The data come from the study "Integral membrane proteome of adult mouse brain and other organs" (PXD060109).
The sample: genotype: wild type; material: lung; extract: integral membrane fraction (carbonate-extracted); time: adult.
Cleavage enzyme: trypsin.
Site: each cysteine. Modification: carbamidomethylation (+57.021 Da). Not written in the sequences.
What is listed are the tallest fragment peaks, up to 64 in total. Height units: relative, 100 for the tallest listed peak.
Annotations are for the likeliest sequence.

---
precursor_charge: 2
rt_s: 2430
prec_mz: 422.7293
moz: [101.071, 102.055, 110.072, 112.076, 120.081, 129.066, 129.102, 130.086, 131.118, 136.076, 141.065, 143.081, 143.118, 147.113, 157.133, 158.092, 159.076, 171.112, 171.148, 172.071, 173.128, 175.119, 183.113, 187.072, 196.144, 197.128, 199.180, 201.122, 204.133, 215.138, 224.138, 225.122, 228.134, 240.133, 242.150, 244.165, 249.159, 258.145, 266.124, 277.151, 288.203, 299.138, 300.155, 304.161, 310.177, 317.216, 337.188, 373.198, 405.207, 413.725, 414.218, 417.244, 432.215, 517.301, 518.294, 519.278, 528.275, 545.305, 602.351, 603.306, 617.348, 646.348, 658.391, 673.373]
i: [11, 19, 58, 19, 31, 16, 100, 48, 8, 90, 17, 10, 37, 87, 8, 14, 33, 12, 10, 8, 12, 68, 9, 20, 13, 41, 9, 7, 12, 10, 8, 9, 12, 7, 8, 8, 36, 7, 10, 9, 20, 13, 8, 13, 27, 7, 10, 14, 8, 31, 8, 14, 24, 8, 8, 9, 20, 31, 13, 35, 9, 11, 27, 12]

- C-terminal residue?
  Arginine [R].

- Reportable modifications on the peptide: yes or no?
  No.

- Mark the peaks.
  y1 +R at 175.119, y2 +L at 288.203, y3 +E at 417.244, y4 +Q at 545.305, y5 +T at 646.348, b3 +TPT at 300.155, y1-NH3 at 158.092, y4-NH3 at 528.275, a2 at 171.112, precursor-H2O^2 at 413.725, precursor-NH3^2 at 414.218, immonium Q at 101.071, immonium E at 102.055

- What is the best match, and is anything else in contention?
  TPTQELR
Probability correct: 0.98

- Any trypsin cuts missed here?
  No.

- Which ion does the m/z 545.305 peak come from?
  At m/z 545.305: y4, corresponding to the last 4 residues (QELR), charge 1+.

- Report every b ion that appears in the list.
  b3.

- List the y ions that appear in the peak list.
  y1, y2, y3, y4 and y5.